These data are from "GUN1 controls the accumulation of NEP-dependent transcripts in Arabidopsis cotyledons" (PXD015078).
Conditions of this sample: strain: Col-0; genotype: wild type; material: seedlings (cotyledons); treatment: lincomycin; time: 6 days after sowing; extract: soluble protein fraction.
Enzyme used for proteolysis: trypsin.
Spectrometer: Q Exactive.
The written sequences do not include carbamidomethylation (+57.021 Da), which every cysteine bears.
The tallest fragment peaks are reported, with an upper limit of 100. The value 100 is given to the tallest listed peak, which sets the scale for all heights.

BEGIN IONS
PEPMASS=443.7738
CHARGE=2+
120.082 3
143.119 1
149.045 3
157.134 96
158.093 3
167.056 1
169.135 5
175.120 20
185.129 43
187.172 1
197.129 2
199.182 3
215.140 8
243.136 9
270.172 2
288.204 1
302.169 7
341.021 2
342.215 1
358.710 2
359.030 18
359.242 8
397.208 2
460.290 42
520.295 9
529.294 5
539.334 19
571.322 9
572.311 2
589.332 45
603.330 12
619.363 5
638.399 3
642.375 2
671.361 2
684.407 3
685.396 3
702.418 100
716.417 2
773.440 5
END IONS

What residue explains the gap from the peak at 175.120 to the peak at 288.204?
The peaks are 113.084 apart, matching leucine or isoleucine (L/I) with residue mass 113.084.

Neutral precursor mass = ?
885.533 Da, obtained as 2 × (m/z − 1.00728).

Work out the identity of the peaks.
- y1 +R, 175.12
- y2 +L, 288.20
- y3 +A, 359.24
- y4 +T, 460.29
- y5 +E, 589.33
- y6 +L, 702.42
- b2 +AI, 185.13
- y1-NH3, 158.09
- y3-NH3, 342.22
- y5-H2O, 571.32
- y5-NH3, 572.31
- y6-H2O, 684.41
- y6-NH3, 685.40
- a2, 157.13
- int LE-CO, 215.14
- int LE, 243.14

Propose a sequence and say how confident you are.
AILETALR (secure)